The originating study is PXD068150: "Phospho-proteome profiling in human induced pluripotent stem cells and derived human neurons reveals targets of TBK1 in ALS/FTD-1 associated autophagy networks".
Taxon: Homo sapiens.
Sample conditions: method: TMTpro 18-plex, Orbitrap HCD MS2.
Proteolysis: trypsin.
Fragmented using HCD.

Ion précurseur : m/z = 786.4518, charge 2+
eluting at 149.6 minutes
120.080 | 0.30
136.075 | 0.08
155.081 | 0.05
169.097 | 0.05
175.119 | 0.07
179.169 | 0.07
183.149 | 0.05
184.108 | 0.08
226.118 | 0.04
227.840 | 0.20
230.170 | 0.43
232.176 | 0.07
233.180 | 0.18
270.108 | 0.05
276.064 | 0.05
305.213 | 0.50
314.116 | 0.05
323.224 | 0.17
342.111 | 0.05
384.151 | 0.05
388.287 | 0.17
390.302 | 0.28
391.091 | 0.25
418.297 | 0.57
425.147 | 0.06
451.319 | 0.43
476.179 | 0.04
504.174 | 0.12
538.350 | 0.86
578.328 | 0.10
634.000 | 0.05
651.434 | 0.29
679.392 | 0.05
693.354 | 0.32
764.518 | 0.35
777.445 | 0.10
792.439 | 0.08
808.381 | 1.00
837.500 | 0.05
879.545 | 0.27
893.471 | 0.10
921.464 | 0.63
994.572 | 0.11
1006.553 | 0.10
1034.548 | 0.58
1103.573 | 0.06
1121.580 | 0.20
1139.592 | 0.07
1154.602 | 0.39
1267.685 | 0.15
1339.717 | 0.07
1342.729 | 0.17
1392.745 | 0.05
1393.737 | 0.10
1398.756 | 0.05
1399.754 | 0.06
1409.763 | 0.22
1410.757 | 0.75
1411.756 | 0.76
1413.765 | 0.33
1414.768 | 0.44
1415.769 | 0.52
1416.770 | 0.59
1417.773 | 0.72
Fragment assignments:
451.32: y1 +K[TMTpro]
538.35: y2 +S
651.43: y3 +I
764.52: y4 +L
879.55: y5 +D
994.57: y6 +D
1154.60: y7 +C[Carbamidomethyl]
418.30: b1 +[TMTpro]-I
578.33: b2 +C[Carbamidomethyl]
693.35: b3 +D
808.38: b4 +D
921.46: b5 +L
1034.55: b6 +I
1121.58: b7 +S
1103.57: b7-H2O
390.30: a1
893.47: a5
1006.55: a6
777.45: prec-H2O 2+
276.06: internal C[Carbamidomethyl]D
391.09: internal C[Carbamidomethyl]DD
504.17: internal C[Carbamidomethyl]DDL
305.21: cleaved tag
Suggested sequence: [TMTpro]-IC[Carbamidomethyl]DDLISK[TMTpro] (confident)
Elemental formula: C56[13C]14H120N12[15N]4O21S; Theoretical neutral mass: 1570.8886 Da; Precursor error: +0.3 ppm; Explained intensity: 50%; Backbone bonds with an ion: 7 of 7; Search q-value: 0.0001; From protein: Transforming acidic coiled-coil-containing protein 3 (TACC3, Q9Y6A5); Organism: Homo sapiens; Neutral mass: 1570.889 Da; Order not shown by the fragments: none